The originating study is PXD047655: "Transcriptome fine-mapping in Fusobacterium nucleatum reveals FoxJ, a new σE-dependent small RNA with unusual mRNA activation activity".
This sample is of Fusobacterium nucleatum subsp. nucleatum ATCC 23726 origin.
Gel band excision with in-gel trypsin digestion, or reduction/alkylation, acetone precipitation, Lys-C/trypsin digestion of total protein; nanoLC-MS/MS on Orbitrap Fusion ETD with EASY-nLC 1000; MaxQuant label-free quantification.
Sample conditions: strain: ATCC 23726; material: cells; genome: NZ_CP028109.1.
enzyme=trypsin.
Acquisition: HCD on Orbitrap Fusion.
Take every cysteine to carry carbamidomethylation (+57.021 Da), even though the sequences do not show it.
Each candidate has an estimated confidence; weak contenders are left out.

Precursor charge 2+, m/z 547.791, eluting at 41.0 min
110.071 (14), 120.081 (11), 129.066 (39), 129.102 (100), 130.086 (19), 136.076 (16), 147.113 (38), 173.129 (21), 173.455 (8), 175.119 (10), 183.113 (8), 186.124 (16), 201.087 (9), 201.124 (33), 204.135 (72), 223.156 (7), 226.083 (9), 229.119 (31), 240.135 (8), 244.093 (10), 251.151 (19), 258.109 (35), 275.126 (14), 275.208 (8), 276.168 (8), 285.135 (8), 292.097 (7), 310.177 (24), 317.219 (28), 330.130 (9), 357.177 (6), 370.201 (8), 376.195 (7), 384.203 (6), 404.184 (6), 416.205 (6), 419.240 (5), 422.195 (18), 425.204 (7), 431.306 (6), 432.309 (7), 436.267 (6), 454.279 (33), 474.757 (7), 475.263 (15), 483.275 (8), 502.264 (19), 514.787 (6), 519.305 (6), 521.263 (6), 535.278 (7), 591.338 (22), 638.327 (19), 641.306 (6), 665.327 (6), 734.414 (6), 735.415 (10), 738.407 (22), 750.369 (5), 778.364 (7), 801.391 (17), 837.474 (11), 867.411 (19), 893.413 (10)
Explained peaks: 129.10 y1-H2O; 147.11 y1; 310.18 y2; 867.41 y7; 130.09 y1-NH3; 136.08 Imm-Y; 778.36 y6-H2O; 425.20 y3; 521.26 y4-NH3; 384.20 b7-H2O++
Top candidate: VKAEEIDYK, probable
Mods: none
Molecular formula: C49H79N11O17
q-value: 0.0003
Taxon: Fusobacterium nucleatum
Residues whose order the peaks leave open: V1-K2, A3-I6
Likely co-fragmented peptide: SGM(ox)YYVNSR, 2+, precursor 546.74. Ions: 175.12 y1; 292.10 b3; 376.20 y3; 475.26 y4; 638.33 y5; 801.39 y6